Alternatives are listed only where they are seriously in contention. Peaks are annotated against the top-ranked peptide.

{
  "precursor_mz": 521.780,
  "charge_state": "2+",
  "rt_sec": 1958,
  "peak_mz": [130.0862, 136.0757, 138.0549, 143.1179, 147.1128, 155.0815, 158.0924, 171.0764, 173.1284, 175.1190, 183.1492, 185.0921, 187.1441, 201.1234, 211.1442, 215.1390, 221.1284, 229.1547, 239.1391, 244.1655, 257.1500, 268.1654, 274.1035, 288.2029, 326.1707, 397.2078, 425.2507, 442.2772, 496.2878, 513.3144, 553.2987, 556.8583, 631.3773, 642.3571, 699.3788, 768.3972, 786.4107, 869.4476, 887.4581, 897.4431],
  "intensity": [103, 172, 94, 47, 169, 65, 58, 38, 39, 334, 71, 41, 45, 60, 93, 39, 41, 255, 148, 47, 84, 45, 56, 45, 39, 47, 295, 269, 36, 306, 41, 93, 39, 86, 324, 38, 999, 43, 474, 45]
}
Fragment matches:
y1	175.1190
y2	288.2029
y4	442.2772
y5	513.3144
y6	642.3571
y7	699.3788
y8	786.4107
y9	887.4581
b2	257.1500
y1-NH3	158.0924
y4-NH3	425.2507
y5-NH3	496.2878
y8-H2O	768.3972
y9-H2O	869.4476
b2-H2O	239.1391
b3-H2O	326.1707
a2	229.1547
internal PG	155.0815
internal PGI	268.1654
internal SGE	274.1035
First choice: (+42.01)-LTSGEAPGIR
Probability correct: 99%
Competing matches: n/a
Calculated mass: 1041.5455 Da; Species: Homo sapiens; Observed mass: 1041.545 Da; Order not shown by the fragments: P7-G8

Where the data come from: Sample origin: Homo sapiens. Peptides were generated by digestion with trypsin. Fragmentation by HCD.